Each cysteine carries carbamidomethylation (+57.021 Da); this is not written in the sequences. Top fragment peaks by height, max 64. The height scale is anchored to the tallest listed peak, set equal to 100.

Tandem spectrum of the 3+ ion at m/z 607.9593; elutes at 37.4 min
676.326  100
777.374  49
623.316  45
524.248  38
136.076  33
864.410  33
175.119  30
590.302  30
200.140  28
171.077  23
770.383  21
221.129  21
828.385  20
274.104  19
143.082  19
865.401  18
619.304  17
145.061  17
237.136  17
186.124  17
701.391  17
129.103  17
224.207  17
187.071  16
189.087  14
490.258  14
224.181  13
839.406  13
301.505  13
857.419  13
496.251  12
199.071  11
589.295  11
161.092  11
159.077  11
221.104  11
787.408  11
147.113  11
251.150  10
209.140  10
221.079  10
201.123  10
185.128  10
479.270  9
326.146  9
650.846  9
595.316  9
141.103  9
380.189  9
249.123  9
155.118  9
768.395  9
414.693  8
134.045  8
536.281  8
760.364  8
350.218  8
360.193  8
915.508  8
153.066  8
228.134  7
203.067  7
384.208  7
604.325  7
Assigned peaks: 134.045 y1 | 221.079 y2 | 490.258 y4 | 619.304 y5 | 676.326 y6 | 777.374 y7 | 864.410 y8 | 839.406 y15++ | 145.061 b2 | 274.104 b3 | 524.248 b5 | 623.316 b6 | 770.383 b7 | 857.419 b8 | 203.067 y2-H2O | 380.189 y7-H2O++ | 496.251 a5 | 595.316 a6 | 350.218 int IHV
Call: SGEIHVFSTSTGERLSD (0.99)
Modified residues: none; Elemental formula: C76H120N22O30; Calculated monoisotopic mass: 1820.8541 Da; Mass error: +1.1 ppm; Matched intensity: 42%; Cleavages seen: 13 of 16; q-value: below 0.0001; Neutral mass: 1820.856 Da; Stretches of unproven order: S1-G2, I4-H5, R14-L15

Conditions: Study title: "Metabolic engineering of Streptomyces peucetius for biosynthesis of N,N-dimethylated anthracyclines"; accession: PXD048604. Sampled organism(s): Streptomyces peucetius subsp. caesius. The proteins had been digested by trypsin. Precursors were fragmented using HCD; instrument: Q Exactive HF.